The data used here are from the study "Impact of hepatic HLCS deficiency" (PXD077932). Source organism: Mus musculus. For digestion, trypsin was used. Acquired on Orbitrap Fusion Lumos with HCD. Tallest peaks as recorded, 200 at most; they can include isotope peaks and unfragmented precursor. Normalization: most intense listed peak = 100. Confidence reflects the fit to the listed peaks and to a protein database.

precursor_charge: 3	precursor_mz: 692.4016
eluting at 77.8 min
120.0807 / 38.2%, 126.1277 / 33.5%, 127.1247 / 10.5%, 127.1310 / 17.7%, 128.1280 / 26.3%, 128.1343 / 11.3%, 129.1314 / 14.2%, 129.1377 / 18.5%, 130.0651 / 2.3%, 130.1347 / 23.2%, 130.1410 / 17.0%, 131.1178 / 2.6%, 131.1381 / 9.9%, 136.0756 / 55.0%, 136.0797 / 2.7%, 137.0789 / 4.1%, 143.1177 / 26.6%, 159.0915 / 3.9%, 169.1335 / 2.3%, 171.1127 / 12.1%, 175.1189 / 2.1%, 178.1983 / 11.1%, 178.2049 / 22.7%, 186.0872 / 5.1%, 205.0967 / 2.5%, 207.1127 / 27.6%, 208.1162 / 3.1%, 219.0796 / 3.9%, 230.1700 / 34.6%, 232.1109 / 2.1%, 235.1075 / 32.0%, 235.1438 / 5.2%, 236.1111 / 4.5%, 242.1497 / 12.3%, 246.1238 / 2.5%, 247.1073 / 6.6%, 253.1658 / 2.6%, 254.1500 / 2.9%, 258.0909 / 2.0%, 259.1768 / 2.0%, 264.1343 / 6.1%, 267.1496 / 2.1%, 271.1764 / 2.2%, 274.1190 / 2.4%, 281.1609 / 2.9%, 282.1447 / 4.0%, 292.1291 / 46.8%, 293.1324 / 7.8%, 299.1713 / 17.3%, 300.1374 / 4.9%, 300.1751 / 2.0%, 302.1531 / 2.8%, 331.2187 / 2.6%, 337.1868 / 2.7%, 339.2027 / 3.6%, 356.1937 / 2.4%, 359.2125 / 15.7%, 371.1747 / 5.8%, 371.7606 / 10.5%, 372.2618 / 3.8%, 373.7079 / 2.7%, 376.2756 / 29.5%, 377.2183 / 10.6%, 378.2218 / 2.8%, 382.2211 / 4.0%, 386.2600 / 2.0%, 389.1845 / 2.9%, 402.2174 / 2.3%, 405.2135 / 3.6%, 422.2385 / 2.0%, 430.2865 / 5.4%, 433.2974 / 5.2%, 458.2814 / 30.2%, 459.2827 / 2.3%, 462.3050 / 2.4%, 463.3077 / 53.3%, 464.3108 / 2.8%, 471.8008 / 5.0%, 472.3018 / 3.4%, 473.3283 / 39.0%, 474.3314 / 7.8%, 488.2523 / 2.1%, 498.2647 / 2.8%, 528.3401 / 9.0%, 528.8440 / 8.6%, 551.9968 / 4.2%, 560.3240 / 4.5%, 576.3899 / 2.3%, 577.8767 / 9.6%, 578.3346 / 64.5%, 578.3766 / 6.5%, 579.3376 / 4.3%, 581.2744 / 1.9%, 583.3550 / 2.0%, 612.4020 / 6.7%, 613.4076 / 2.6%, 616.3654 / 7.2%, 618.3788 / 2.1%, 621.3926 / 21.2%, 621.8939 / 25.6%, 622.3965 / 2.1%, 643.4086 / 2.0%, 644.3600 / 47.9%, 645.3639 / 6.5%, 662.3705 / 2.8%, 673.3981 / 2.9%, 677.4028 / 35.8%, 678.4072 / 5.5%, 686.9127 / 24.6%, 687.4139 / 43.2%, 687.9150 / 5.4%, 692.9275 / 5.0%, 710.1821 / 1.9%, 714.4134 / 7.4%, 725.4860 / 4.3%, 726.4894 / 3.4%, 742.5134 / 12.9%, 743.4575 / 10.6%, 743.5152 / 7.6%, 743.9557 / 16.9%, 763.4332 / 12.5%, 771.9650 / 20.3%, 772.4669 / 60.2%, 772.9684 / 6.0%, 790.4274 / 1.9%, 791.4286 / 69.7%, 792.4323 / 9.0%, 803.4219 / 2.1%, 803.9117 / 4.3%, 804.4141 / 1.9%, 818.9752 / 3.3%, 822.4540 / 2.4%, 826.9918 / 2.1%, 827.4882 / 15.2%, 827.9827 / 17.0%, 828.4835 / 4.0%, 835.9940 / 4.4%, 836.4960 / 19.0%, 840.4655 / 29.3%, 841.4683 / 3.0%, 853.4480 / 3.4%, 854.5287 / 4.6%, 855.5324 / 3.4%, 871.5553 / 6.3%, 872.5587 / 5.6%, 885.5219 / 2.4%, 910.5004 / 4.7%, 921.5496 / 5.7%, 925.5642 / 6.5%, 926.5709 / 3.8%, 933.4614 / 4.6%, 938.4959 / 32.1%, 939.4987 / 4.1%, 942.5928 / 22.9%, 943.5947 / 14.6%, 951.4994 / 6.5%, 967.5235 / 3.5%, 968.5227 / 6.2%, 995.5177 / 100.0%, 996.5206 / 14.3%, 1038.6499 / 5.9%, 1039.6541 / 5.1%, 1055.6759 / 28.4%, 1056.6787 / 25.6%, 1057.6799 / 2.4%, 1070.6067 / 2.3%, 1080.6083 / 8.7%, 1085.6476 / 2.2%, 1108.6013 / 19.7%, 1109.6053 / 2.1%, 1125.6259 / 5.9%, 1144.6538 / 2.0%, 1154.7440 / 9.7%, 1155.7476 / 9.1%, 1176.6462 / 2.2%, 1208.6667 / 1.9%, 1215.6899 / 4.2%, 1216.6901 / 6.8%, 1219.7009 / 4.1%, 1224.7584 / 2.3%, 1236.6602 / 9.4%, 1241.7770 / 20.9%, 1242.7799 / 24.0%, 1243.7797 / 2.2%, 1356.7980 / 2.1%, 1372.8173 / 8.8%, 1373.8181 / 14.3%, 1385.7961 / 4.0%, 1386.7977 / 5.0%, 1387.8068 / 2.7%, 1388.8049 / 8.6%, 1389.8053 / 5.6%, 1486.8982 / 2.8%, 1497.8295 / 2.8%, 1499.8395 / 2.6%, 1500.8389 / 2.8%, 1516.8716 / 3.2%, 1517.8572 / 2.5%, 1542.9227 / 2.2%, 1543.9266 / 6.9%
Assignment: YAGLQGLMSVLAEIRPK(+229.16)
Certainty: almost certain, 99%
Molecular formula: C91[13C]4H160N23[15N]O25S
Calculated mass: 2074.1812 Da
Error: +0.9 ppm
Species: Mus musculus
Order not shown by the fragments: Y1-A2, I14-R15
Interpreted peaks: reporter ion 126.1277; reporter ion 127.1247; reporter ion 127.1310; reporter ion 128.1280; reporter ion 128.1343; reporter ion 129.1314; reporter ion 129.1377; reporter ion 130.1347; reporter ion 130.1410; reporter ion 131.1381; imm. Y 136.0756; imm. Y 13C 137.0789; a2 207.1127; a2 13C 208.1162; intact tag 230.1700; b2 235.1075; b2 13C 236.1111; int. AGL 242.1497; a3 264.1343; b3-H2O 274.1190; b3 292.1291; b3 13C 293.1324; int. GLQ 299.1713; int. GLQ 13C 300.1751; int. GLM 302.1531; int. GLQG 356.1937; y4++ 371.7606; y4++ 13C 372.2618; y1 376.2756; a4 377.2183; a4 13C 378.2218; int. GLMS 389.1845; b4 405.2135; y6++ 471.8008; y6++ 13C 472.3018; y2 473.3283; y2 13C 474.3314; y7++ 528.3401; y7++ 13C 528.8440; y8++ 577.8767; y8++ 13C 578.3766; y3-NH3 612.4020; y3-NH3 13C 613.4076; y9++ 621.3926; y9++ 13C 621.8939; y9++ 13C2 622.3965; y10++ 686.9127; y4-NH3 725.4860; y4-NH3 13C 726.4894; y4 742.5134; y11++ 743.4575; y4 13C 743.5152; y11++ 13C 743.9557; y12++ 771.9650; y13-H2O++ 826.9918; y13-NH3++ 827.4882; y13-NH3++ 13C 827.9827; y13-NH3++ 13C2 828.4835; y13++ 835.9940; y5-NH3 854.5287; y5-NH3 13C 855.5324; y5 871.5553; y5 13C 872.5587; y6-NH3 925.5642; y6-NH3 13C 926.5709; y6 942.5928; y6 13C 943.5947; y7-NH3 1038.6499; y7-NH3 13C 1039.6541; y7 1055.6759; y7 13C 1056.6787; y7 13C2 1057.6799; y8 1154.7440; y8 13C 1155.7476; y9-NH3 1224.7584; y9 1241.7770; y9 13C 1242.7799; y9 13C2 1243.7797; y10 1372.8173; y10 13C 1373.8181; y12 1542.9227